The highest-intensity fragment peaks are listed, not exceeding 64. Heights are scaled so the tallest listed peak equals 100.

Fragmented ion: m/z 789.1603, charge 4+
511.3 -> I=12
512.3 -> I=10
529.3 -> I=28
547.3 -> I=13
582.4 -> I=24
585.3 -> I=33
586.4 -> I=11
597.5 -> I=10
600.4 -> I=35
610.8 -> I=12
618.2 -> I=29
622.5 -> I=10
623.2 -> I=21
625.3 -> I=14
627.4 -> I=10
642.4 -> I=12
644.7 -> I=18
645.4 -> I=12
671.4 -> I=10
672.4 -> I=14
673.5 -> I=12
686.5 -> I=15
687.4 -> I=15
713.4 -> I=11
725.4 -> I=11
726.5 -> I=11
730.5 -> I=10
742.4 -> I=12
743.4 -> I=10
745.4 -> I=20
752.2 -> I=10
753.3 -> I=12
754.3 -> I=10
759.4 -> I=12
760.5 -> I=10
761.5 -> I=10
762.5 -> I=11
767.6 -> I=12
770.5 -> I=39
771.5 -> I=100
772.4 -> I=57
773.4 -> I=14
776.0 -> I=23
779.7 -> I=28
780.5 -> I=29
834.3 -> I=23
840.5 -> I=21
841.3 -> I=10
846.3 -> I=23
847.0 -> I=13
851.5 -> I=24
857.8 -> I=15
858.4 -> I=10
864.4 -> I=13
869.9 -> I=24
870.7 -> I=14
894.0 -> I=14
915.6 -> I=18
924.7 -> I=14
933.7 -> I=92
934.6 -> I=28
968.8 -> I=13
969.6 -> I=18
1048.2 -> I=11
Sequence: ATTTTAAPTATASAAPVQTAKPAQASTTPVAGGGK (strong)
Modified residues: none
Molecular formula: C133H225N39O49
Calculated monoisotopic mass: 3152.6313 Da
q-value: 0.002
Stretches of unproven order: A1-A6, P8-A12, S13-A15, P16-Q18, T19-T27, P29-K35
Fragment matches:
511.3 -> I=12 = unknown
512.3 -> I=10 = unknown
529.3 -> I=28 = b6-H2O
547.3 -> I=13 = b6
582.4 -> I=24 = unknown
585.3 -> I=33 = y7
586.4 -> I=11 = y7 isotope
597.5 -> I=10 = unknown
600.4 -> I=35 = unknown
610.8 -> I=12 = unknown
618.2 -> I=29 = b7
622.5 -> I=10 = unknown
623.2 -> I=21 = unknown
625.3 -> I=14 = unknown
627.4 -> I=10 = unknown
642.4 -> I=12 = unknown
644.7 -> I=18 = unknown
645.4 -> I=12 = unknown
671.4 -> I=10 = unknown
672.4 -> I=14 = unknown
673.5 -> I=12 = unknown
686.5 -> I=15 = y8
687.4 -> I=15 = unknown
713.4 -> I=11 = unknown
725.4 -> I=11 = unknown
726.5 -> I=11 = unknown
730.5 -> I=10 = unknown
742.4 -> I=12 = unknown
743.4 -> I=10 = unknown
745.4 -> I=20 = unknown
752.2 -> I=10 = unknown
753.3 -> I=12 = unknown
754.3 -> I=10 = unknown
759.4 -> I=12 = unknown
760.5 -> I=10 = unknown
761.5 -> I=10 = unknown
762.5 -> I=11 = unknown
767.6 -> I=12 = unknown
770.5 -> I=39 = unknown
771.5 -> I=100 = y17^2
772.4 -> I=57 = unknown
773.4 -> I=14 = unknown
776.0 -> I=23 = unknown
779.7 -> I=28 = unknown
780.5 -> I=29 = unknown
834.3 -> I=23 = unknown
840.5 -> I=21 = unknown
841.3 -> I=10 = unknown
846.3 -> I=23 = unknown
847.0 -> I=13 = unknown
851.5 -> I=24 = unknown
857.8 -> I=15 = unknown
858.4 -> I=10 = unknown
864.4 -> I=13 = unknown
869.9 -> I=24 = unknown
870.7 -> I=14 = unknown
894.0 -> I=14 = unknown
915.6 -> I=18 = unknown
924.7 -> I=14 = unknown
933.7 -> I=92 = y20^2
934.6 -> I=28 = unknown
968.8 -> I=13 = unknown
969.6 -> I=18 = unknown
1048.2 -> I=11 = y23^2

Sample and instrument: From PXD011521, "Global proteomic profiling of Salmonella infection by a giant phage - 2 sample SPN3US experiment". The enzyme used for digestion was trypsin. The spectra were recorded on LTQ Orbitrap Velos. Fragments were measured at unit resolution, so match them within 0.5 m/z.